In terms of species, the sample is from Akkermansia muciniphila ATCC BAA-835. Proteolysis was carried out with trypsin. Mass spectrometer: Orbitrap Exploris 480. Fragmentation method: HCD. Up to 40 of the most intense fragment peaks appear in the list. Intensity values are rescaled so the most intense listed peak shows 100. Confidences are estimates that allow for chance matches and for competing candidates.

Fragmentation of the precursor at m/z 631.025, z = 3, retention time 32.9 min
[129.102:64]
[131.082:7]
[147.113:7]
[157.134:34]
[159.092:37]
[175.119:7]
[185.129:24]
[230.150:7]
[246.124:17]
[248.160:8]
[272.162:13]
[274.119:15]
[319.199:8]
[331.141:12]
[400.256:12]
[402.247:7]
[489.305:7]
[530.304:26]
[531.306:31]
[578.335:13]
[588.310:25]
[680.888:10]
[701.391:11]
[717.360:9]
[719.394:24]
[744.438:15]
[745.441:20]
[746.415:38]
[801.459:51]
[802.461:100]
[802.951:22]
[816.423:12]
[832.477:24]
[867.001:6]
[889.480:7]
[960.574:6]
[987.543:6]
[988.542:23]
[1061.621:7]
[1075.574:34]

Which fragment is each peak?
129.102 = y1-H2O; 131.082 = a2; 147.113 = y1; 230.150 = y2-H2O; 248.160 = y2; 319.199 = y3; 400.256 = b4; 489.305 = y5; 530.304 = b10^2; 578.335 = y16^3; 588.310 = b6; 680.888 = y13^2; 701.391 = y7-H2O; 717.360 = b7; 719.394 = y7; 746.415 = y14^2; 802.951 = y15^2; 832.477 = y8; 867.001 = y16^2; 960.574 = y9; 1061.621 = y10

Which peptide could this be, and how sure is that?
SAKIMGEITKITEGIATK
Confidence in the match: very high, 99%
Probably mixed in: ALSWGITGANLR/2 at m/z 629.85, with 175.119 = y1; 185.129 = b2; 272.162 = b3; 402.247 = y3; 744.438 = y7; 801.459 = y8; 987.543 = y9